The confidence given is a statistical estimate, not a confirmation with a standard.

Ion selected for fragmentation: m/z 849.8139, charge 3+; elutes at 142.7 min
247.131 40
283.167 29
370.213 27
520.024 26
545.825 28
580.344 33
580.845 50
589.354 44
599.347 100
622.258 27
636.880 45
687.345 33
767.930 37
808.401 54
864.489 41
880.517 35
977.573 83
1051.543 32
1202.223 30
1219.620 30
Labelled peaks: y2 (247.131) | b5 (599.347) | b8 (864.489) | b9 (977.573) | b10 2+ (545.825) | b11 2+ (589.354) | b17 2+ (880.517) | b11-H2O 2+ (580.344) | b11-NH3 2+ (580.845) | b12-H2O 2+ (636.880)
Top hit: LRSEIPPALISLGEGLITAGAQLVE [90%]
PTMs: none | Chemical formula: C114H195N29O36 | Theoretical neutral mass: 2546.4320 Da | Precursor error: -4.7 ppm | Explained intensity: 61% | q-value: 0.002 | Peptide ends: one end was not made by the enzyme | Residues the ladder does not order: L1-I5, P6-A8, L12-I17, T18-L23, V24-E25

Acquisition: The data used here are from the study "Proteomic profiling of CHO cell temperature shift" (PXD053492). Biological source: Cricetulus griseus. Peptides were generated by digestion with trypsin. Instrument = Orbitrap Eclipse; fragmentation = HCD.